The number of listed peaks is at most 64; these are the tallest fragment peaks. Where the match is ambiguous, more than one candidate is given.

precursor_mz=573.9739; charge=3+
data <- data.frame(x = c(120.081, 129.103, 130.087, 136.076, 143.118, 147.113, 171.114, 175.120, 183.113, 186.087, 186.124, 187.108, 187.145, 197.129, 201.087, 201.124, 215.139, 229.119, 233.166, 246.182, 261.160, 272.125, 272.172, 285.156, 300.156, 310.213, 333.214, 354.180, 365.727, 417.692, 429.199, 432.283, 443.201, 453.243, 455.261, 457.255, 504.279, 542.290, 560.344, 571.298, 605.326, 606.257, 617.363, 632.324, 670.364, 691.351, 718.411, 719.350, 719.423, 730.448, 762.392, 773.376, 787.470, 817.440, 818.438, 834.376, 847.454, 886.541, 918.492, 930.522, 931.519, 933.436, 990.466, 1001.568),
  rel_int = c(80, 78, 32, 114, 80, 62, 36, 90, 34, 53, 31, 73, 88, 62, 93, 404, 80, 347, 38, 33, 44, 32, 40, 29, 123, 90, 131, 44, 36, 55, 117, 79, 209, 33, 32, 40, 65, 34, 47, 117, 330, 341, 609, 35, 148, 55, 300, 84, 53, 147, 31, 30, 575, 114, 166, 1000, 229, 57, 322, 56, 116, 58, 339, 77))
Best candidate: RNGDYLDVGIGQVSVK
Estimated probability: 99%
Formula: C74H122N22O25; Intensity explained: 57%; Bonds covered: 11 of 15
Peak labels:
147.113	y1
246.182	y2
333.214	y3
432.283	y4
560.344	y5
617.363	y6
730.448	y7
365.727	y7²⁺
787.470	y8
886.541	y9
1001.568	y10
443.201	b4
719.350	b6
834.376	b7
417.692	b7²⁺
933.436	b8
990.466	b9
129.103	y1-H2O
130.087	y1-NH3
691.351	a6
143.118	internal-GI-CO
171.114	internal-GI
186.087	internal-GQ
187.108	internal-VS
201.124	internal-LD-CO
229.119	internal-LD
272.125	internal-DVG
285.156	internal-GQV
136.076	imm Y

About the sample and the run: The sample was taken from Homo sapiens. Spectra were acquired by HCD fragmentation.